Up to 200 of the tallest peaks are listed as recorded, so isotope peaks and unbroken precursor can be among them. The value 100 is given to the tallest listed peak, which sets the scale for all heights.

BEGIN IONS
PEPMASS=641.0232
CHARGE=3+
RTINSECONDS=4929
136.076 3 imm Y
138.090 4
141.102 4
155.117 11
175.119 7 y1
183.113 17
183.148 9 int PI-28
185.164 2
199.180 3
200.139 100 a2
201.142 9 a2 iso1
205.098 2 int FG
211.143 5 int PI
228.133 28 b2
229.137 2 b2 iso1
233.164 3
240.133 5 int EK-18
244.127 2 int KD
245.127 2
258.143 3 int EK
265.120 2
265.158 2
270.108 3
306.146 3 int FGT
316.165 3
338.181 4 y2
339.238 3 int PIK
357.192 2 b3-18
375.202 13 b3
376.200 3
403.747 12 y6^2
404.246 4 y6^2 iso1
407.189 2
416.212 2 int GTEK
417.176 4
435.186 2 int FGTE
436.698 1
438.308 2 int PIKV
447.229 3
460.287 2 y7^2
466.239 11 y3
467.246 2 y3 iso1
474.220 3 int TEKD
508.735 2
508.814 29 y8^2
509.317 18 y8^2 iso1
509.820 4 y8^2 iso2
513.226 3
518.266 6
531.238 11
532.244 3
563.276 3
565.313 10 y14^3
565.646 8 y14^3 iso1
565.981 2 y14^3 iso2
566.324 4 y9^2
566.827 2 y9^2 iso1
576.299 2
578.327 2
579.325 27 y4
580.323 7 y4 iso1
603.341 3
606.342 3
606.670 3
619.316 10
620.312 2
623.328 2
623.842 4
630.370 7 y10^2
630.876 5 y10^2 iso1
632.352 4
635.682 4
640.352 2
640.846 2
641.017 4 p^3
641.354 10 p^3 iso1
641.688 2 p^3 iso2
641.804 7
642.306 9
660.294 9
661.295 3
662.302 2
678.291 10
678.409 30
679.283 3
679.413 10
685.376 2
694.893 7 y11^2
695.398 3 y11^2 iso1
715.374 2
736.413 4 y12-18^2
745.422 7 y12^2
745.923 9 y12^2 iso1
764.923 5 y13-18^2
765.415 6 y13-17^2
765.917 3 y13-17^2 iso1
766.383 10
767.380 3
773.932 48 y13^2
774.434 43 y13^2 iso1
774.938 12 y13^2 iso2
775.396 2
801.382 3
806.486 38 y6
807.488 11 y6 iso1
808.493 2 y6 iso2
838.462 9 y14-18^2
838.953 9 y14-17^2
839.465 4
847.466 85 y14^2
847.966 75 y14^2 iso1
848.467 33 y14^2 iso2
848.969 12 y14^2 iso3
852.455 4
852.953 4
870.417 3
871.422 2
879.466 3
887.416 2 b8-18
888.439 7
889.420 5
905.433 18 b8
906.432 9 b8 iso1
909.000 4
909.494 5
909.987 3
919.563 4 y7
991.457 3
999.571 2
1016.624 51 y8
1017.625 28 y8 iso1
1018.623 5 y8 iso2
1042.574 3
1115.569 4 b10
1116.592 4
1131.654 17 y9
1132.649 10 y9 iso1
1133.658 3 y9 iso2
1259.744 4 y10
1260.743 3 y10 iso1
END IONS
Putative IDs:
* NLFGTEKDPIKVIQYR, probability 0.99
Modifications: none
Elemental formula: C88H141N23O25
Calculated mass: 1920.0469 Da
Precursor mass error: +0.5 ppm
Share of listed intensity explained: 76%
Cleavages seen: 13 of 15
Precursor neutral mass: 1920.048 Da
Likely co-fragmented peptide: AKEEKVPFIIFTASGGAR, charge 3, m/z 641.02; its peaks: y5 447.229, y6 518.266, y7 619.316, y8 766.383, y9 879.466

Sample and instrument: Source organism: Bacillus atrophaeus ATCC 9372. The sample: strain: ATCC 9372; material: spores; extract: SDS-PAGE single band, trypsin digest. Cleavage enzyme: trypsin. Spectrometer: Q Exactive HF.